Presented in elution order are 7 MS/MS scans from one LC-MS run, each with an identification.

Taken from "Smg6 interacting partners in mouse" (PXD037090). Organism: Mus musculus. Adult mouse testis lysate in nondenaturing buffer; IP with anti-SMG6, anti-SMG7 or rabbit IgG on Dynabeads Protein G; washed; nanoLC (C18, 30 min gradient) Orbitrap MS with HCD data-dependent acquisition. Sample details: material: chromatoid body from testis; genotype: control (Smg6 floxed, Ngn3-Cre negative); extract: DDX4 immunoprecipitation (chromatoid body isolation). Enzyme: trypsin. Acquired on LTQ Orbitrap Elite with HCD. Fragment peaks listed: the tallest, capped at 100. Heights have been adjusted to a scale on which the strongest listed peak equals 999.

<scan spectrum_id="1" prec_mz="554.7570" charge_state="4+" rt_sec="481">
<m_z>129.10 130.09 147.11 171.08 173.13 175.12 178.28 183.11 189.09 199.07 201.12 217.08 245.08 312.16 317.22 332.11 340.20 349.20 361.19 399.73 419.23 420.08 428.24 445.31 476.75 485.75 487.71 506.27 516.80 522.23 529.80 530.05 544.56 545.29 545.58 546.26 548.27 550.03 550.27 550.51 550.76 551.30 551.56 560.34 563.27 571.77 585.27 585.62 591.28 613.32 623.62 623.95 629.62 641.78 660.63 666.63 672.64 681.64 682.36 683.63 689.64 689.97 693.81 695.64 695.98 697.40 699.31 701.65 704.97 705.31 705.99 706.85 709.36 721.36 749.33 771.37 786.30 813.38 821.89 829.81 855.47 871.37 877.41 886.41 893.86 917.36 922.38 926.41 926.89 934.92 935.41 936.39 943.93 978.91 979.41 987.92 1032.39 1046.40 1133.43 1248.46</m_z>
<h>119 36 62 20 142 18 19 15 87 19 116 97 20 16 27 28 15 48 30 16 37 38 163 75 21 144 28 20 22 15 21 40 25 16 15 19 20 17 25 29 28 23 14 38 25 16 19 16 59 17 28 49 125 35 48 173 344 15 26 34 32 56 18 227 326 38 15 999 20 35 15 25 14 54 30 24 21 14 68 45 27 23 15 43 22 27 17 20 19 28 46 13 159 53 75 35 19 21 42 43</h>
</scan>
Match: ISEDETERNGDDGTHDKGLK - confident
What each peak is: y(19)³⁺ 701.65; y(18)³⁺ 672.64; y(8)²⁺ 428.24; y(17)²⁺ 943.93; y(9)²⁺ 485.75; a(2) 173.13; y(17)³⁺ 629.62; y(1)-H2O 129.10; b(2) 201.12; int SE 217.08; int SE-CO 189.09; b(18)²⁺ iso1 979.41; y(4) 445.31; y(15)²⁺ 821.89; y(1) 147.11; y(16)³⁺ 591.28; b(18)²⁺ 978.91; y(6)²⁺ 349.20; y(17)-NH3²⁺ 935.41; y(16)²⁺ 886.41; y(6) 697.40; y(5) 560.34; y(8)-H2O²⁺ 419.23; y(1)-NH3 130.09; parent-NH3⁴⁺ 550.51; parent-NH3⁴⁺ iso1 550.76; int SED 332.11; y(17)-H2O²⁺ 934.92; y(8) 855.47; y(3) 317.22; y(13)²⁺ 706.85; y(14)²⁺ 771.37; y(9)-H2O²⁺ 476.75; int ED 245.08; y(15)³⁺ 548.27; int SE-H2O 199.07; b(3)-H2O 312.16; y(7)²⁺ 399.73; y(11)²⁺ 571.77; b(2)-H2O 183.11; y(6)-H2O²⁺ 340.20; y(16)-H2O²⁺ 877.41; y(15)-NH3²⁺ 813.38

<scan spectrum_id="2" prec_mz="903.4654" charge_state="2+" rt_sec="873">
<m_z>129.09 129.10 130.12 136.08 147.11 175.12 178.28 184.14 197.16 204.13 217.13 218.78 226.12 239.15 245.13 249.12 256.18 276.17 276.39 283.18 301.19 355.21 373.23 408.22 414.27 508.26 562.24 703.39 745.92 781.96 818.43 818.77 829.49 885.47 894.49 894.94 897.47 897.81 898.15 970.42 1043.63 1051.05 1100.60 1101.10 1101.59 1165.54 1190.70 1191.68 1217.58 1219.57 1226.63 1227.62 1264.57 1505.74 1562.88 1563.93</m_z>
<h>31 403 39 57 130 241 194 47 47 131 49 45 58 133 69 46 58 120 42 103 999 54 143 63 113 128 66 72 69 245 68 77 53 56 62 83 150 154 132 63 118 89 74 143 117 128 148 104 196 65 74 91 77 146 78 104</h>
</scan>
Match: KMLSSGVC[Carbamidomethyl]TSNVQLPGK - fairly confident
What each peak is: y(3) 301.19; y(1)-H2O 129.10; b(14) 1505.74; b(3) 373.23; y(2) 204.13; y(1) 147.11; b(11) 1165.54; y(4) 414.27; y(3)-H2O 283.18; parent-NH3²⁺ 894.94; b(3)-H2O 355.21

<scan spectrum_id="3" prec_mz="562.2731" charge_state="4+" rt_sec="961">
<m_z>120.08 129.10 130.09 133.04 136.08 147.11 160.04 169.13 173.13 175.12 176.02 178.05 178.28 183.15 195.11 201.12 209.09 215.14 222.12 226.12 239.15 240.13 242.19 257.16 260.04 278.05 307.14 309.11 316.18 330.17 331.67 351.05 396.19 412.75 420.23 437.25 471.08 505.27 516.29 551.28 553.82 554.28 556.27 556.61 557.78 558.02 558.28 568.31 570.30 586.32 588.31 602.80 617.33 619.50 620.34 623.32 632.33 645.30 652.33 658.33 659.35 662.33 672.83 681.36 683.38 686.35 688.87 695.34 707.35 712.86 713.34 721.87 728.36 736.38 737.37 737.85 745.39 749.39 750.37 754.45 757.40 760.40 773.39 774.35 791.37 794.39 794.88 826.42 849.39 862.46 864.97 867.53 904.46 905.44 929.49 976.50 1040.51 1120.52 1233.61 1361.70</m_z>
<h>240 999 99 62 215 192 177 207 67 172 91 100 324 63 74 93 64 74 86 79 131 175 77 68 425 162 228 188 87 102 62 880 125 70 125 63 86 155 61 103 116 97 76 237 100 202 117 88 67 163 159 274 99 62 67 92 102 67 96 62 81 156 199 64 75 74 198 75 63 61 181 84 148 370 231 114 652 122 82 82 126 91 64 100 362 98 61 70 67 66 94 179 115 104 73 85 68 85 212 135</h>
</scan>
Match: RKTSDANETEDHLESLIC[Carbamidomethyl]K - fairly confident
What each peak is: y(1)-H2O 129.10; y(2) 307.14; parent-NH3⁴⁺ 558.02; y(11)²⁺ 672.83; y(1) 147.11; b(5) 588.31; y(12)-H2O²⁺ 728.36; y(3) 420.23; y(6) 749.39; parent-NH3⁴⁺ iso1 558.28; b(6)²⁺ 330.17; y(9)²⁺ 557.78; y(1)-NH3 130.09; b(6) 659.35; b(5)-H2O 570.30; y(5) 620.34; y(7) 862.46; b(7) 773.39; imm(C(cam)) 133.04; y(4)-NH3 516.29

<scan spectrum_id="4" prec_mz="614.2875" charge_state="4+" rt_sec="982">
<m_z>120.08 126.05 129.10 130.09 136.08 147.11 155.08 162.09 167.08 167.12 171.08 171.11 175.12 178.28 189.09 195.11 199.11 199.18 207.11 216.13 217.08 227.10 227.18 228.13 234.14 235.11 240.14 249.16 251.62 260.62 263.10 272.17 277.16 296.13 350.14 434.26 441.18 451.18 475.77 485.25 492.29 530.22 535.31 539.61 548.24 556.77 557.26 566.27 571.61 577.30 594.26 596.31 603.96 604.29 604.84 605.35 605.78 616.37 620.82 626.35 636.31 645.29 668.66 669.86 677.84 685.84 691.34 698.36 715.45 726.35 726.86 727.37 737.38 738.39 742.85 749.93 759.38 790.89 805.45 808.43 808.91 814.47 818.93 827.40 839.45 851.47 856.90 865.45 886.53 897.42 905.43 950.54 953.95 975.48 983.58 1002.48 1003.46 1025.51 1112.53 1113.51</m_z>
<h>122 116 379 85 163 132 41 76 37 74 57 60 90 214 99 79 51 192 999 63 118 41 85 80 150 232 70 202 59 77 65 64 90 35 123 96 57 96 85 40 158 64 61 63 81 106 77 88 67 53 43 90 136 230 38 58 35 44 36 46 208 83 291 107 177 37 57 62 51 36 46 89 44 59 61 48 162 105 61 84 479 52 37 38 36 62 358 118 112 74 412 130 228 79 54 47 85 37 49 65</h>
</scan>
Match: SFDTPPPPMDEKHNYYTSISK - confident
What each peak is: a(2) 207.11; y(15)²⁺ 905.43; y(1)-H2O 129.10; y(14)²⁺ 856.90; y(17)³⁺ 668.66; b(2) 235.11; y(15)³⁺ iso1 604.29; y(16)²⁺ 953.95; y(16)³⁺ 636.31; imm(Y) 136.08; y(2) 234.14; y(15)³⁺ 603.96; y(1) 147.11; b(3) 350.14; imm(F) 120.08; int DT 217.08; y(9)²⁺ 556.77; int TS 189.09; y(4) 434.26; b(4) 451.18; y(1)-NH3 130.09; b(6) 645.29; b(5) 548.24; y(8) 975.48; int PP 195.11; int PP-CO 167.12; y(14)³⁺ 571.61; int FD 263.10; b(5)-H2O 530.22; y(2)-H2O 216.13; y(5) 535.31; y(12)²⁺ 742.85; int TP-CO 171.11; int PPMD 441.18; int TS-H2O 171.08; int TP 199.11; y(9) 1112.53; y(17)²⁺ 1002.48; y(10)²⁺ 620.82

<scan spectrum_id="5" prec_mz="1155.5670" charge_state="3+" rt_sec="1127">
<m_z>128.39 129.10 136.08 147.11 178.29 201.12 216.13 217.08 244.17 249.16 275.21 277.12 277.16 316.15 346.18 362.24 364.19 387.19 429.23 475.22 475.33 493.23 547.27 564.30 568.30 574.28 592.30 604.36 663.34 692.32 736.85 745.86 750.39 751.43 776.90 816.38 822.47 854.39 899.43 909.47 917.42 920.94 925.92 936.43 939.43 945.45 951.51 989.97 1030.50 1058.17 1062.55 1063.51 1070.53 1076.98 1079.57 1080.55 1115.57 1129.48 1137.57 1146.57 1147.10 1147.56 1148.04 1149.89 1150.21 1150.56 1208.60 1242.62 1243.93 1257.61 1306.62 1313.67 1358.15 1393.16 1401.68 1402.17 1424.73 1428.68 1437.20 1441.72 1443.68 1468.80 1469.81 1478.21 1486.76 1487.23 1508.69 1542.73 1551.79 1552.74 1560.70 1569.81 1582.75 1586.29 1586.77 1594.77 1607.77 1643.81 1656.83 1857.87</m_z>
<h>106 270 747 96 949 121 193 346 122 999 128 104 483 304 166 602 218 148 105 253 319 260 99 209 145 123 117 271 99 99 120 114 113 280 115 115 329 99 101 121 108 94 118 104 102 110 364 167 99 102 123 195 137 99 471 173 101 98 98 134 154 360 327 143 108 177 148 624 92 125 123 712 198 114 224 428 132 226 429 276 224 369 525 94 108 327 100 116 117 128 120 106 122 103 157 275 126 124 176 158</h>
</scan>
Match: YLSEVASGENKQTTVSNSQQAYQEAFEISKK - confident
What each peak is: a(2) 249.16; imm(Y) 136.08; y(11) 1313.67; y(10) 1242.62; y(3) 362.24; b(2) 277.16; y(9) 1079.57; y(26)²⁺ 1437.20; y(25)²⁺ iso1 1402.17; y(8) 951.51; int SE 217.08; y(7) 822.47; y(4) 475.33; int SEV 316.15; y(6) 751.43; y(12) 1441.72; y(29)²⁺ 1594.77; y(5) 604.36; y(1)-H2O 129.10; b(4) 493.23; b(4)-H2O 475.22; y(26)-NH3²⁺ 1428.68; y(25)²⁺ 1401.68; b(3) 364.19; y(24)²⁺ 1358.15; y(29)³⁺ 1063.51; int SK 216.13; y(14) 1656.83; b(3)-H2O 346.18; y(16) 1857.87; b(29)-H2O²⁺ 1586.77; int SEVA 387.19; parent-NH3³⁺ 1149.89; y(12)-NH3 1424.73; y(2) 275.21; y(13)-NH3 1552.74; b(15) 1607.77; b(23)²⁺ 1257.61; b(12) 1306.62; b(5)-H2O 574.28; y(9)-NH3 1062.55; int LS 201.12; y(13)-H2O 1551.79; b(5) 592.30; y(28)-NH3²⁺ 1542.73; y(13)-NH3²⁺ 776.90; b(14)-H2O²⁺ 745.86; y(25)-NH3²⁺ 1393.16; y(27)²⁺ 1486.76; y(13) 1569.81; int LSEV 429.23; b(9) 936.43; b(18)-H2O²⁺ 939.43; b(14) 1508.69; b(6) 663.34; y(1) 147.11; y(16)-NH3²⁺ 920.94; y(27)-NH3²⁺ 1478.21

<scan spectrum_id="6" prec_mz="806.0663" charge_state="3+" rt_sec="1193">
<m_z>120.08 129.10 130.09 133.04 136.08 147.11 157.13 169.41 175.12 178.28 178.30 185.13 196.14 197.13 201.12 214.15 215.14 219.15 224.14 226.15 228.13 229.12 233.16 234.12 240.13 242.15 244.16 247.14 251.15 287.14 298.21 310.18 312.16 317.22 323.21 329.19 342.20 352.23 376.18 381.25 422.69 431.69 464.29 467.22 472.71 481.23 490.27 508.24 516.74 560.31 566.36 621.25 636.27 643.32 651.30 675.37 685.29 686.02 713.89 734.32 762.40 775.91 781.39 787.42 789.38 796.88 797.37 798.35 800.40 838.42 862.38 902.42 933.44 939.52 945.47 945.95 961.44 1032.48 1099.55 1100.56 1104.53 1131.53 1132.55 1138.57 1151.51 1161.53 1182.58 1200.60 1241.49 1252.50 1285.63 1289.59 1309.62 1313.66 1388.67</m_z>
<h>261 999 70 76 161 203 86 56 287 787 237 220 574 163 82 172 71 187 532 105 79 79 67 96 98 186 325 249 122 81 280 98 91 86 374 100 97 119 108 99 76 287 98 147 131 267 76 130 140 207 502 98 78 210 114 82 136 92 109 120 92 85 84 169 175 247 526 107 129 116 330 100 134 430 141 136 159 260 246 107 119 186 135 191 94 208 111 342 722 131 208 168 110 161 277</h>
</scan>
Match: QNRYDGQVAVFGSDFQEKLSK - fairly confident
What each peak is: y(1)-H2O 129.10; b(7) 862.38; b(7)²⁺ 431.69; b(8)²⁺ 481.23; imm(F) 120.08; b(9) 1032.48; y(11)²⁺ 643.32; y(11) 1285.63; y(1) 147.11; y(10) 1138.57; b(10) 1131.53; imm(Y) 136.08; b(8) 961.44; b(9)²⁺ 516.74; b(8)-NH3²⁺ 472.71; b(6) 734.32; y(1)-NH3 130.09

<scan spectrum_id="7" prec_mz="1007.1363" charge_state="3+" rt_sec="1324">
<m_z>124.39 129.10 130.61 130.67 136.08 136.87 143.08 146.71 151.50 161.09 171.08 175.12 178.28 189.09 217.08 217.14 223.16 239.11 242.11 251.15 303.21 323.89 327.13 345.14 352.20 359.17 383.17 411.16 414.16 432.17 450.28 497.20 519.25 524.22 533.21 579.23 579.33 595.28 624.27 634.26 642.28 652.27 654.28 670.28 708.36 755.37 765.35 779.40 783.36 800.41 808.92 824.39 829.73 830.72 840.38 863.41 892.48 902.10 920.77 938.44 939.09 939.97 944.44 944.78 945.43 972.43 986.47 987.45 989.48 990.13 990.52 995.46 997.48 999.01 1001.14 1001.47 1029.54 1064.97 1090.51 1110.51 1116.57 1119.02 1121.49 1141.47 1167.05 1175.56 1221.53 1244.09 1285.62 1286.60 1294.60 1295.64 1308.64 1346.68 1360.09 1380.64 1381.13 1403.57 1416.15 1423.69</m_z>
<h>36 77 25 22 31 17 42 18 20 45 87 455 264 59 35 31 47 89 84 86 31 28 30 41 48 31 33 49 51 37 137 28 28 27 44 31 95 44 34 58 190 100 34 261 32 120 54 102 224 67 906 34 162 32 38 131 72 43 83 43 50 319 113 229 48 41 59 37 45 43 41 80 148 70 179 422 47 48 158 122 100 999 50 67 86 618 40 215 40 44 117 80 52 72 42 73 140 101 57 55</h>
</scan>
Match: STAGDTHLGGEDFDNRMVSHLAEEFKR - confident
What each peak is: y(19)²⁺ 1119.02; y(13)²⁺ 808.92; y(20)²⁺ 1175.56; y(1) 175.12; parent-NH3³⁺ 1001.47; y(15)²⁺ 939.97; b(7) 670.28; y(25)³⁺ iso1 944.78; b(8) 783.36; y(21)²⁺ 1244.09; a(7) 642.28; parent-H2O³⁺ 1001.14; y(18)²⁺ 1090.51; y(16)²⁺ 997.48; y(3) 450.28; y(19)-NH3²⁺ 1110.51; a(8) 755.37; y(22)²⁺ 1294.60; y(25)³⁺ 944.44; y(6) 779.40; b(14) 1403.57; b(7)-H2O 652.27; y(9) 1116.57; y(4) 579.33; int TH 239.11; b(2)-H2O 171.08; int HL 251.15; y(20)-NH3²⁺ 1167.05; b(3)-H2O 242.11; y(24)²⁺ 1380.64; y(7) 892.48; y(11) 1346.68; b(12) 1141.47; y(13)-NH3²⁺ 800.41; b(2) 189.09; y(25)²⁺ 1416.15; b(8)-H2O 765.35; b(5)-H2O 414.16; int GDTH 411.16; y(8) 1029.54; int HL-CO 223.16; a(2) 161.09; b(6) 533.21; int TAGD 345.14; y(22)-H2O²⁺ 1285.62; b(9) 840.38; b(5) 432.17; int DT 217.08; y(5) 708.36; y(2) 303.21